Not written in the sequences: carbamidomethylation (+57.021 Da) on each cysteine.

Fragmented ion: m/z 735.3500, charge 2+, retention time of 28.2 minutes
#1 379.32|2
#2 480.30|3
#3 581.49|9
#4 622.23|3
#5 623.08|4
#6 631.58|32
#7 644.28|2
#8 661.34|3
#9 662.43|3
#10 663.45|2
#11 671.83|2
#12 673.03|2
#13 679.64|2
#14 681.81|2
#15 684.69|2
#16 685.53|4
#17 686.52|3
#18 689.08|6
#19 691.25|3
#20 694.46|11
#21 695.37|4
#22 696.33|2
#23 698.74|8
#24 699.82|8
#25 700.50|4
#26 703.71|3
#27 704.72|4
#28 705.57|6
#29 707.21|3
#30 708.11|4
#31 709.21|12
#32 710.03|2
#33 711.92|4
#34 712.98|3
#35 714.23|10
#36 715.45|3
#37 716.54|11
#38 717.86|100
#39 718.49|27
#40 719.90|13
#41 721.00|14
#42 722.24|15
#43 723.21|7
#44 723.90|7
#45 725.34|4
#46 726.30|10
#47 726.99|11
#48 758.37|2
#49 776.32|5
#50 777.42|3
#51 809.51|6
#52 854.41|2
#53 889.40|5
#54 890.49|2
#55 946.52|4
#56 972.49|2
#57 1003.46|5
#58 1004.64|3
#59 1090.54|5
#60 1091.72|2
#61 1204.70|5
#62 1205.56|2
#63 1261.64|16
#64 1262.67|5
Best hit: AHGNSGHDITTFGR
P(correct): 0.99
Monoisotopic mass: 1468.6807 Da
Share of listed intensity explained: 33%
Precursor neutral mass: 1468.685 Da
Annotated peaks: 379.32: y3, 480.30: y4, 581.49: y5, 631.58: y12^2, 644.28: b7-NH3, 661.34: b7, 694.46: y6, 695.37: y6+i, 699.82: y13^2, 726.30: p-H2O^2, 758.37: b8-H2O, 776.32: b8, 777.42: b8+i, 809.51: y7, 889.40: b9, 890.49: b9+i, 946.52: y8, 972.49: b10-H2O, 1003.46: y9, 1004.64: y9+i, 1090.54: y10, 1091.72: y10+i, 1204.70: y11, 1205.56: y11+i, 1261.64: y12, 1262.67: y12+i

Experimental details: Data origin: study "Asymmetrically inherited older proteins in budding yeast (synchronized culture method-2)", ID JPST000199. Species of origin: Saccharomyces cerevisiae. Virgin G1 cells cell-surface biotinylated, one synchronized cycle with stable-isotope amino acid labelling of new proteins; mothers and daughters separated; proteins fractionated (24 fractions) and analysed by LC-MS/MS on LTQ Orbitrap. Peptides were generated by digestion with trypsin. Spectra from LTQ Orbitrap. Fragment tolerance: 0.5 m/z.